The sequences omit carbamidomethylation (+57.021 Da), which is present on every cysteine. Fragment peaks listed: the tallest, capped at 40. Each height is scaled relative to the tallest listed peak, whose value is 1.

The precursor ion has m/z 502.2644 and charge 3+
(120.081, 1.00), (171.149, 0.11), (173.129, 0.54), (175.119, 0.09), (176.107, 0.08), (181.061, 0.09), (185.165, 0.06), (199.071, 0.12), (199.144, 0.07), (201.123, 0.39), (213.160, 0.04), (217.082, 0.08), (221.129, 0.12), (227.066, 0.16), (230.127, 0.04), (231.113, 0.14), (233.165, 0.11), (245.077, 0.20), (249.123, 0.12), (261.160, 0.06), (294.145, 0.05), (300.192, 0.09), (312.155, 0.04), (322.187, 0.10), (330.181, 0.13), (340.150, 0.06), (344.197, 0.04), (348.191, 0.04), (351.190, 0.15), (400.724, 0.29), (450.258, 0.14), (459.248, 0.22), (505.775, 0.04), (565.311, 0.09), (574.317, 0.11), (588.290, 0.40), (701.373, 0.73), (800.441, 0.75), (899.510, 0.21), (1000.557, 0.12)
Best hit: EDLFTVVLEHFR
Chance of being right: 99%
Lower-ranked matches: -
Modified residues: none | Bonds covered: 10 of 11 | From protein: Molybdopterin oxidoreductase (H16_A3292, Q0K6K5) | Residues: 411-422 | Organism: Cupriavidus necator | Order taken from the database: E1-D2
Annotated peaks:
immonium F 120.081
internal VV-CO 171.149
internal TV-CO 173.129
y1 175.119
internal VL-CO 185.165
internal VV 199.144
internal TV 201.123
internal VL 213.160
a2 217.082
internal FT-CO 221.129
b2-H2O 227.066
y3++ 230.127
internal FT-H2O 231.113
internal LF-CO 233.165
b2 245.077
internal FT 249.123
internal LF 261.160
internal TVV 300.192
y2 322.187
internal FTV-H2O 330.181
b3-H2O 340.150
internal FTV 348.191
y5++ 351.190
y6++ 400.724
y7++ 450.258
y3 459.248
y9-H2O++ 565.311
y9++ 574.317
y4 588.290
y5 701.373
y6 800.441
y7 899.510
y8 1000.557

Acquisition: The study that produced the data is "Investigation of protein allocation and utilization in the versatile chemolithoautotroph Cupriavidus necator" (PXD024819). Sample source (organism): Cupriavidus necator H16. Experimental condition: strain: H16 (DSM 428); genome: GCA_000009285.2; material: whole cells; setting: chemostat steady state; medium: minimal medium, ammonium limitation (fructose carbon source); dilution rate: 0.25 per hour. The protein sample was treated with trypsin for digestion. Recorded with HCD fragmentation (instrument: Q Exactive HF).